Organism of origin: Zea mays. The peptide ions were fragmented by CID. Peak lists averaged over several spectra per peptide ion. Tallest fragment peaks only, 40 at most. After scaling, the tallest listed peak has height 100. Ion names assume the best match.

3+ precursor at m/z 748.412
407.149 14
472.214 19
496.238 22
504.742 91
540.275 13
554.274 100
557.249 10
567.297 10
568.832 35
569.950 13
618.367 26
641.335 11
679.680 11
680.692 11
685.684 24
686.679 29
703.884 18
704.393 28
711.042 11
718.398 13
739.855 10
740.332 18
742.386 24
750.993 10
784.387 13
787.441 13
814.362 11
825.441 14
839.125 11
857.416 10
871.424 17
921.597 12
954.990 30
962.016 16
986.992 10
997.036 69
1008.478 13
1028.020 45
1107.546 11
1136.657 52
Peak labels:
* 1136.657 = y10
* 568.832 = y10++
* 618.367 = y11++
* 641.335 = y17+++
* 997.036 = y18++
* 784.387 = b7
* 871.424 = b8
* 1008.478 = b9
* 504.742 = b9++
* 1107.546 = b10
* 554.274 = b10++
Peptide matches:
1. LHAFSDLSHVPAATFIYLLK	0.90
Mods: none
Chemical formula: C108H163N25O27
Intensity explained: 48%
Stretches of unproven order: L1-H2, F4-L7, P11-K20